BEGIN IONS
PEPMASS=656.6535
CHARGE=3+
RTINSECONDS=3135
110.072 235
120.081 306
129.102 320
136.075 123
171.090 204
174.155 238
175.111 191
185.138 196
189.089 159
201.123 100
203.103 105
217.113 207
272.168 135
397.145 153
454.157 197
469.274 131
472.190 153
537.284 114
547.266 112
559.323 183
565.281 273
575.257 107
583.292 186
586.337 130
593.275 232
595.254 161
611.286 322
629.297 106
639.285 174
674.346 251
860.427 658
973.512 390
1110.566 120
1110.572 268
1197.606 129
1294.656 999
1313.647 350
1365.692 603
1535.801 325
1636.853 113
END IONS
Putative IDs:
- ESDTGLAPSHLWDIVGDR (confidence 0.99)
Modified residues: none | Molecular formula: C85H130N24O30 | Calculated monoisotopic mass: 1966.9385 Da | Mass error: +0.1 ppm | Share of listed intensity explained: 44% | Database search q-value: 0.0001 | Residues the ladder does not order: E1-D3, G5-L6, I14-R18
Assignments:
559.323,y5
674.346,y6
860.427,y7
973.512,y8
1110.566,y9
1197.606,y10
1294.656,y11
1365.692,y12
1535.801,y14
1636.853,y15
189.089,a2
110.072,imm. H

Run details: For digestion, trypsin was used.